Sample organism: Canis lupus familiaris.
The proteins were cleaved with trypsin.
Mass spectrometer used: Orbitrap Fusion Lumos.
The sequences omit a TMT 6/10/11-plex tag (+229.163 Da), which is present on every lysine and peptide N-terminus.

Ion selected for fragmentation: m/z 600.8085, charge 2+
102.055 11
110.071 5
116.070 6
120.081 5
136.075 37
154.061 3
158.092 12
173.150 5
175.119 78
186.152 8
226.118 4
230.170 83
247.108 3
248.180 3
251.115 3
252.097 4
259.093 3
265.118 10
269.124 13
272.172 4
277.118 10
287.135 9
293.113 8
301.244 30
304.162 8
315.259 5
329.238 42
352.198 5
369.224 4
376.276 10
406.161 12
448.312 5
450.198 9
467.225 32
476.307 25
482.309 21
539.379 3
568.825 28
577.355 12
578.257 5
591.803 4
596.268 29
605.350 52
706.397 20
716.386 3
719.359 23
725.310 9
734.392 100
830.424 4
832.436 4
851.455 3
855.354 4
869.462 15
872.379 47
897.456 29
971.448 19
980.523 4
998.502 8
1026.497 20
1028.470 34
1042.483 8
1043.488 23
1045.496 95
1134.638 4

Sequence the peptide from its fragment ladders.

Charge 2+ and m/z 600.8085 put the neutral mass of the precursor at 1199.602 Da.

From the C-terminus, the y series, with water plus one proton (19.018) as its origin:
y1 175.119: +156.101 = R
y2 304.162: +129.043 = E
y3 467.225: +163.063 = Y
y4 596.268: +129.043 = E
y5 725.310: +129.042 = E
y6 872.379: +147.069 = F
Last y -> MH+ (whole peptide): 328.23 = V with the terminal +229.16

b ions: N-terminus first, starting mass one proton (1.007):
b1 329.238: +328.231 = V with the terminal +229.16
b2 476.307: +147.069 = F
b3 605.350: +129.043 = E
b4 734.392: +129.042 = E
b5 897.456: +163.064 = Y
b6 1026.497: +129.041 = E
Final b -> MH+ less water: 156.10 = R

Matched peptide: VFEEYER. Calculated mass: 1199.603 Da.

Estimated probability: 0.99
Peak labels:
734.392 b4
230.170 whole tag
175.119 y1
605.350 b3
872.379 y6
329.238 b1
136.075 Y immonium
467.225 y3
301.244 a1
897.456 b5
596.268 y4
476.307 b2
706.397 a4
1026.497 b6
869.462 a5
577.355 a3
406.161 int FEE
158.092 y1-NH3
102.055 E immonium
277.118 int FE
265.118 int EY-CO
450.198 y3-NH3
287.135 y2-NH3
725.310 y5
304.162 y2
293.113 int EY
998.502 a6
120.081 F immonium
448.312 a2
578.257 y4-H2O
591.803 precursor-H2O 2+
855.354 y6-NH3
259.093 int EE
716.386 b4-H2O